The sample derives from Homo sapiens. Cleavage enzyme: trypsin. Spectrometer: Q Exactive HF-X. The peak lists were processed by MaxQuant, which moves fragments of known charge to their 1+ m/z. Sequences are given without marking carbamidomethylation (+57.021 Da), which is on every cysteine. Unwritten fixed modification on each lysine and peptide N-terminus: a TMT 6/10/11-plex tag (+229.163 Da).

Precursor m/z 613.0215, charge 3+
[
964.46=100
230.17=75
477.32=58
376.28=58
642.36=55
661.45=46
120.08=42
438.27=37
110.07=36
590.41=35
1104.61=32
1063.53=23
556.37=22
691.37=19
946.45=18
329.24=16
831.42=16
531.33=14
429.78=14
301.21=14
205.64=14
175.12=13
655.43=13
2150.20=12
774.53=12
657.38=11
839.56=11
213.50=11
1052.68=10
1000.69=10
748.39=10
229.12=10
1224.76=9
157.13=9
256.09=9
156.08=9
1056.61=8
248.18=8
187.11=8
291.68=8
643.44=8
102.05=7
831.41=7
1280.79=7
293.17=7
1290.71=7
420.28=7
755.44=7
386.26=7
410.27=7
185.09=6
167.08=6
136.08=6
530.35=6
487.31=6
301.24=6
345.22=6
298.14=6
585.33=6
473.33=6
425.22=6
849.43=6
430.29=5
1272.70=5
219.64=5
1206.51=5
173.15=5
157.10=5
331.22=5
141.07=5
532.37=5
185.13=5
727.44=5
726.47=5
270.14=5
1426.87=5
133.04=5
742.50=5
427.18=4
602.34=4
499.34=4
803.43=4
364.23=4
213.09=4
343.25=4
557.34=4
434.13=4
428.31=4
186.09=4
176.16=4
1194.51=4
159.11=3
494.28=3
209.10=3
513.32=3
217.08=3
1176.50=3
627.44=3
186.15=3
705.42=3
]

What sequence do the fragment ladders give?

With m/z 613.0215 and charge 3+, the precursor has a neutral mass of 1836.043 Da.

y series, C-terminal end first, starting from the mass of water plus a proton (19.018):
y1 376.28: +357.26 = K(+229.16)
y2 477.32: +101.04 = T
y3 590.41: +113.09 = L/I
y4 661.45: +71.04 = A
y5 774.53: +113.08 = L/I
From the final y ion to the full peptide (MH+): 1062.52 = a gap of unknown composition

b series | from N-terminus | start H+ (1.007):
b1 329.24: +328.23 = V with the terminal +229.16
b2 430.29: +101.05 = T
b3 531.33: +101.04 = T
b4 691.37: +160.04 = C(+57.02)
b5 748.39: +57.02 = G
b6 849.43: +101.04 = T
b7 964.46: +115.03 = D
b8 1063.53: +99.07 = V

Answer: the peptide is VTTCGTDVIALTK, with calculated mass 1836.043 Da. The ladders do not distinguish L from I.

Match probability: 0.99
Peaks accounted for: 376.28 is y1, 477.32 is y2, 590.41 is y3, 661.45 is y4, 774.53 is y5, 329.24 is b1, 430.29 is b2, 531.33 is b3, 691.37 is b4, 748.39 is b5, 849.43 is b6, 964.46 is b7, 1063.53 is b8, 643.44 is y4-H2O, 513.32 is b3-H2O, 831.42 is b6-H2O, 946.45 is b7-H2O, 301.24 is a1, 434.13 is internal-CGTD, 133.04 is Imm-C(cam), 230.17 is whole tag